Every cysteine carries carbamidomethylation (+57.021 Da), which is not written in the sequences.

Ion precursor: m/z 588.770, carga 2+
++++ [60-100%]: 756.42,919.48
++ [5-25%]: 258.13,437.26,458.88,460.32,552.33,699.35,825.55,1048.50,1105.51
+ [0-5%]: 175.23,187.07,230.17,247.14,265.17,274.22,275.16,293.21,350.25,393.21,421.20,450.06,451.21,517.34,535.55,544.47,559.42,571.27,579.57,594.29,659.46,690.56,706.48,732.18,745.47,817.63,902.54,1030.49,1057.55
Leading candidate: AGEYGFDYVR
Chance of being right: 99%
PTMs: none
Calculated mass: 1175.5247 Da
Explained intensity: 81%
Backbone bonds with an ion: 9 of 9
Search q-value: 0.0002
Observed mass: 1175.525 Da
Order not fixed by the main ion series: none
Peaks accounted for: y(1) 175.23; a(3) 230.17; b(3) 258.13; y(2) 274.22; y(5)++ 350.25; a(4) 393.21; b(4) 421.20; y(3) 437.26; y(7)++ or b(5)-H2O 460.32; y(4) 552.33; y(5) 699.35; y(6) 756.42; y(7) 919.48; y(8)-H2O 1030.49; y(8) 1048.50; y(9) 1105.51

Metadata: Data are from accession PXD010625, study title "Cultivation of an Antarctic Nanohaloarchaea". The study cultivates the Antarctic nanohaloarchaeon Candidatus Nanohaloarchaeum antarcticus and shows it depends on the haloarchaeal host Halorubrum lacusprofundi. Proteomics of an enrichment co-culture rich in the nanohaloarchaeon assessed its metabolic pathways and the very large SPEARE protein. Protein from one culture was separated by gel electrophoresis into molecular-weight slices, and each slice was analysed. Sample details: run type: fraction series; organism: Candidatus Nanohaloarchaeum antarcticus with Halorubrum lacusprofundi (enrichment co-culture); material: cells (whole cell protein extract); extract: SDS-PAGE gel slice, in-gel trypsin digest; fraction: gel slice 52-95 kDa. The peptides result from digestion with trypsin. Instrument used: Orbitrap Fusion Lumos. Fragment tolerance: 0.5 m/z.